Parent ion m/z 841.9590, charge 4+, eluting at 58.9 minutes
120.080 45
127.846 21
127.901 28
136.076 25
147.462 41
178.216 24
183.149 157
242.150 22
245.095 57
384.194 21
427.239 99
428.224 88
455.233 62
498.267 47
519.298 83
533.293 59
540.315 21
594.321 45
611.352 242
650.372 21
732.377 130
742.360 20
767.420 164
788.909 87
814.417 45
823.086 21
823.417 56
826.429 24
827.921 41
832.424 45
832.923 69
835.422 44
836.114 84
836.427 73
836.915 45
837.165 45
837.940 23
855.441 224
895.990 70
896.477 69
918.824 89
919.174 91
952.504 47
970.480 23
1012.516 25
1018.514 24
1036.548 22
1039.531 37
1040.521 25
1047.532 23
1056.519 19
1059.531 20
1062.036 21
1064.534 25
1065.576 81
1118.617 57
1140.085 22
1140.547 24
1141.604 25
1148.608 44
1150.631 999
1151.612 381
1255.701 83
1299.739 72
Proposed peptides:
1) LQQQLPM(+15.99)PIPGELLTLIGATGISYGM(+15.99)GLKHR (90%)
PTMs: oxidation on M7 and oxidation on M26
Share of listed intensity explained: 56%
Order not shown by the fragments: L1-Q2, P6-M7, P10-L14, T15-L16, G18-I22, S23-R31
Labelled peaks:
120.080 45 unknown
127.846 21 unknown
127.901 28 unknown
136.076 25 immonium Y
147.462 41 unknown
178.216 24 unknown
183.149 157 unknown
242.150 22 b2
245.095 57 PM(+15.99) internal
384.194 21 unknown
427.239 99 unknown
428.224 88 unknown
455.233 62 LPM(+15.99)P internal
498.267 47 b4
519.298 83 unknown
533.293 59 unknown
540.315 21 unknown
594.321 45 b5-NH3
611.352 242 b5
650.372 21 unknown
732.377 130 y14 2+
742.360 20 unknown
767.420 164 y22 3+
788.909 87 y15 2+
814.417 45 unknown
823.086 21 unknown
823.417 56 unknown
826.429 24 unknown
827.921 41 unknown
832.424 45 unknown
832.923 69 unknown
835.422 44 unknown
836.114 84 unknown
836.427 73 unknown
836.915 45 unknown
837.165 45 unknown
837.940 23 unknown
855.441 224 b7
895.990 70 y17 2+
896.477 69 y17 2+ M+1
918.824 89 y26 3+
919.174 91 y26 3+ M+1
952.504 47 b8
970.480 23 unknown
1012.516 25 unknown
1018.514 24 unknown
1036.548 22 unknown
1039.531 37 unknown
1040.521 25 unknown
1047.532 23 unknown
1056.519 19 unknown
1059.531 20 unknown
1062.036 21 unknown
1064.534 25 y9
1065.576 81 b9
1118.617 57 y22-CH4SO 2+
1140.085 22 unknown
1140.547 24 unknown
1141.604 25 unknown
1148.608 44 unknown
1150.631 999 y22 2+
1151.612 381 unknown
1255.701 83 y24 2+
1299.739 72 unknown

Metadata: Recorded for this sample: run type: standard; material: synthetic tryptic peptide pool. Fragmentation was carried out by HCD, with Orbitrap Fusion ETD as the instrument. Sample: chemically synthesised peptides.